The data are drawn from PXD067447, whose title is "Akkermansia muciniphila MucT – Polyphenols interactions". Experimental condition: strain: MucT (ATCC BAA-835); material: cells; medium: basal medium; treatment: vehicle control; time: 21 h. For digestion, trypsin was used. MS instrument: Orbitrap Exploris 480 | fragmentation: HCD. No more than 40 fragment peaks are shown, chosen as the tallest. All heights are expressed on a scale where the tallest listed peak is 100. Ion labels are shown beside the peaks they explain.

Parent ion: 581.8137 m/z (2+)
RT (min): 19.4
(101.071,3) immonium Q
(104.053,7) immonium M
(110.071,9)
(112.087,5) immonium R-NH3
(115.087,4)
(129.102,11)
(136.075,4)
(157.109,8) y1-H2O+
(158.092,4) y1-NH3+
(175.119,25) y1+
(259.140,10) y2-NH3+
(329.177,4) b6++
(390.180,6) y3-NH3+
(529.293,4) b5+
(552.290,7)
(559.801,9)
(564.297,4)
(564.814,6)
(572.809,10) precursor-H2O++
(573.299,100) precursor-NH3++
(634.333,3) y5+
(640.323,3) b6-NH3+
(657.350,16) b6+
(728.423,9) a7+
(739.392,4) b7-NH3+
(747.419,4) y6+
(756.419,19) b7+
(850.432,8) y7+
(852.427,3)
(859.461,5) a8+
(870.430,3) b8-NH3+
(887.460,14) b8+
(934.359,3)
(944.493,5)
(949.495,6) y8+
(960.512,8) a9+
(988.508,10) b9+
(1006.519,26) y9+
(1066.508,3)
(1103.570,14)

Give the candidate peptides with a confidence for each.
1) RGVCLQVMTR, 99%